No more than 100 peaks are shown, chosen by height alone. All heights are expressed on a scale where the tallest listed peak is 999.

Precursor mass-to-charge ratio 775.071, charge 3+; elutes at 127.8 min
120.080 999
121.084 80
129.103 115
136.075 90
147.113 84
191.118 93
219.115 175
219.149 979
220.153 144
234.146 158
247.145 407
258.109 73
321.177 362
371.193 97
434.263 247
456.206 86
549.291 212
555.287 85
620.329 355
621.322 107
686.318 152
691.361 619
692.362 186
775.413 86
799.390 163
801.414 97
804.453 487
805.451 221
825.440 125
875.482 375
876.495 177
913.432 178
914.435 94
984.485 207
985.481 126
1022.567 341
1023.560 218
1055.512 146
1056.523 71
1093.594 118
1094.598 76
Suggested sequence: VFPDKDVMLNAAFALAADISSK, very high, 99%
Molecular formula: C105H167N25O32S | Theoretical neutral mass: 2322.1930 Da | Matched intensity: 79% | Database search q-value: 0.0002 | Source protein: Delta(3,5)-Delta(2,4)-dienoyl-CoA isomerase, mitochondrial (Ech1, Q62651)
Peaks accounted for: 147.113 -> y1 | 234.146 -> y2 | 321.177 -> y3 | 434.263 -> y4 | 549.291 -> y5 | 620.329 -> y6 | 691.361 -> y7 | 804.453 -> y8 | 875.482 -> y9 | 1022.567 -> y10 | 1093.594 -> y11 | 247.145 -> b2 | 801.414 -> b7 | 129.103 -> y1-H2O | 219.149 -> a2 | 191.118 -> internal-AF-CO | 219.115 -> internal-AF | 258.109 -> internal-AAD | 371.193 -> internal-LAAD | 686.318 -> internal-PDKDVM | 120.080 -> imm F | 121.084 -> imm F M+1 | 220.153 -> a2 M+1 | 692.362 -> y7 M+1 | 805.451 -> y8 M+1 | 1094.598 -> y11 M+1

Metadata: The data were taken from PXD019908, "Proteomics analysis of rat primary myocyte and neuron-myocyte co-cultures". Taxon: Rattus norvegicus. The sample: material: neonatal cardiomyocyte and sympathetic neuron co-culture cells; treatment: co-culture with sympathetic stellate neurons. The protein sample was treated with trypsin for digestion. Instrument: Q Exactive.